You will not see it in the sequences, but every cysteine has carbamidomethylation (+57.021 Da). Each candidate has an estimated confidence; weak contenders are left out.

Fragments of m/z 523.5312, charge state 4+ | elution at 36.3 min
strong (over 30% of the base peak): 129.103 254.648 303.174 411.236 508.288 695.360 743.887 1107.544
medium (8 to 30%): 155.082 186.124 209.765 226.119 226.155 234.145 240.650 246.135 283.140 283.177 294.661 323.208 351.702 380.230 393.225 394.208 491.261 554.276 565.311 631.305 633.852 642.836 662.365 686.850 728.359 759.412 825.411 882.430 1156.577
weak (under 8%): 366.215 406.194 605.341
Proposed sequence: KPQGPPPPGKPQGPPPQGDKS
Chance of being right: 99%
Lower-ranked matches: nothing close
PTMs: none
Formula: C93H147N27O28
Theoretical neutral mass: 2090.0909 Da
Error: +2.3 ppm
Explained intensity: 83%
Bonds covered: 12 of 20
Measured neutral mass: 2090.096 Da
Order not fixed by the main ion series: K1-P2, Q3-G4, P8-K10, P11-Q12, P16-Q17, G18-D19, K20-S21
Fragment matches:
internal-GP 155.082
internal-GK 186.124
internal-PQ 226.119
b2 226.155
y2 234.145
b5-NH3^2+ 246.135
b5^2+ 254.648
internal-PQG 283.140
internal-PGK 283.177
b6-NH3^2+ 294.661
b6^2+ 303.174
b7^2+ 351.702
internal-PPGK 380.230
b4-H2O 393.225
b4-NH3 394.208
y4 406.194
b4 411.236
b5-NH3 491.261
b5 508.288
y11^2+ 554.276
internal-PGKPQG 565.311
b6 605.341
y6 631.305
b13^2+ 633.852
y14-NH3^2+ 686.850
y14^2+ 695.360
y7 728.359
y15^2+ 743.887
y8 825.411
y9 882.430
y11 1107.544

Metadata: This one is from Homo sapiens. Experimental condition: material: stimulated saliva; extract: LysC and trypsin digest; method: nano-LC C18 reversed phase, Q Exactive HF, top12 DDA HCD. Dissociation method: HCD.